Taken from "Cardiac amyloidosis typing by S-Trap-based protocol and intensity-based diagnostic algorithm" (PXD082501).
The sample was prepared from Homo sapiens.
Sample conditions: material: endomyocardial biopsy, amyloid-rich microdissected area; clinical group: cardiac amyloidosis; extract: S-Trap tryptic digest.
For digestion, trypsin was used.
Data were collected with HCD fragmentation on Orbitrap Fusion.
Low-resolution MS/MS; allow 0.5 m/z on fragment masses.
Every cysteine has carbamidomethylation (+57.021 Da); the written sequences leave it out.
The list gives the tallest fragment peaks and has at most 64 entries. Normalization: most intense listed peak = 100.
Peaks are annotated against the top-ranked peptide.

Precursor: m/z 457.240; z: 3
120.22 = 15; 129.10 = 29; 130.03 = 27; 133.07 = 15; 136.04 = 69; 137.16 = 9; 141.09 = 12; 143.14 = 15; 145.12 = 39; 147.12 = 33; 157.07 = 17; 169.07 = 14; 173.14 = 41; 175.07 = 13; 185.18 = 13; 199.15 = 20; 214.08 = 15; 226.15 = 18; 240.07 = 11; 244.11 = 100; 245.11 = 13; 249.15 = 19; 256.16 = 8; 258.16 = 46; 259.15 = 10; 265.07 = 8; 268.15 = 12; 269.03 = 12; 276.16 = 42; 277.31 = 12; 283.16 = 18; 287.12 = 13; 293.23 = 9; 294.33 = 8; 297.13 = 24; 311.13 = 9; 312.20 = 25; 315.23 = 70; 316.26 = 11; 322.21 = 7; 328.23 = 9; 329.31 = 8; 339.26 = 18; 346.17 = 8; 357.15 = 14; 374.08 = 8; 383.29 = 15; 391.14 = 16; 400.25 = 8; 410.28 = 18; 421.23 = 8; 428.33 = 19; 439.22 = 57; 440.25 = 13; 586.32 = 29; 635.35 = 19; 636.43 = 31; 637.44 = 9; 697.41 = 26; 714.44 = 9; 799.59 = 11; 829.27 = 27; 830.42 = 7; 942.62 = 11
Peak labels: y1 +K 147.12 | y2 +E 276.16 | y3 +Y 439.22 | y4 +F 586.32 | y5 +Q 714.44 | b2 +TA 173.14 | b3 +A 244.11 | b4 +A 315.23 | b5 +L 428.33 | y1-H2O 129.10 | y2-H2O 258.16 | y3-H2O 421.23 | b3-H2O 226.15 | b4-H2O 297.13 | b5-H2O 410.28 | a2 145.12 | a5 400.25 | immonium F 120.22 | immonium Y 136.04 | y3 M+1 440.25
Peptide: TAAALLDQFYEK
Match probability: 99%
Competing matches: none
Modified residues: none
Molecular formula: C63H96N14O20
Bonds covered: 9 of 11
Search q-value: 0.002
Organism: Homo sapiens
Measured neutral mass: 1368.698 Da